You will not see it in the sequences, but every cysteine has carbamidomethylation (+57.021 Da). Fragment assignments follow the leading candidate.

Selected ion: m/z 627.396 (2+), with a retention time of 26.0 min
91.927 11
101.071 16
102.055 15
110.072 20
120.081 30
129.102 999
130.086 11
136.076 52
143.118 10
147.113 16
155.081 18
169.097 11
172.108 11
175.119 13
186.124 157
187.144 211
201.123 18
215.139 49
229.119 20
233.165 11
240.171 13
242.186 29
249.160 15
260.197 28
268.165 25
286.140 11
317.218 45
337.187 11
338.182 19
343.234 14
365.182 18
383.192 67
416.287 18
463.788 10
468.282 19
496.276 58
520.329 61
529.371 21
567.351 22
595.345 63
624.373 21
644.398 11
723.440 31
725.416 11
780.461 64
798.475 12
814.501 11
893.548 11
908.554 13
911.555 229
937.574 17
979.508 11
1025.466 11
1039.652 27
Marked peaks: 260.197 = y2+; 317.218 = y3+; 416.287 = y4+; 529.371 = y5+; 644.398 = y6+; 814.501 = y8+; 911.555 = y9+; 1039.652 = y10+; 520.329 = y10++; 215.139 = b2+; 343.234 = b3+; 725.416 = b7+; 937.574 = b9+; 242.186 = y2-H2O+; 893.548 = y9-H2O+; 187.144 = a2+; 268.165 = internal-PGI; 286.140 = internal-GID; 383.192 = internal-PGID; 496.276 = internal-PGIDL; 595.345 = internal-PGIDLV
Sequence: TLKPGIDLVGKL
Certainty: 0.99
Modifications: none | Backbone bonds with an ion: 8 of 11 | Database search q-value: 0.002 | Protein match: Alkyl hydroperoxide reductase C (SAMN05660923_01317, A0A1H2WQF1) | Species: Tepidimicrobium xylanilyticum | Observed mass: 1252.777 Da | Peptide ends: one end was not made by the enzyme

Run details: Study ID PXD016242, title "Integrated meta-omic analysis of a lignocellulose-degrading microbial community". Sample details: organism: SEM1b microbial consortium (Ruminiclostridium thermocellum, Coprothermobacter proteolyticus, Methanothermobacter thermautotrophicus and others); material: cells from culture; medium: spruce cellulose medium; time: 13 h. Proteolysis was carried out with trypsin. Instrument and fragmentation method: Q Exactive, HCD.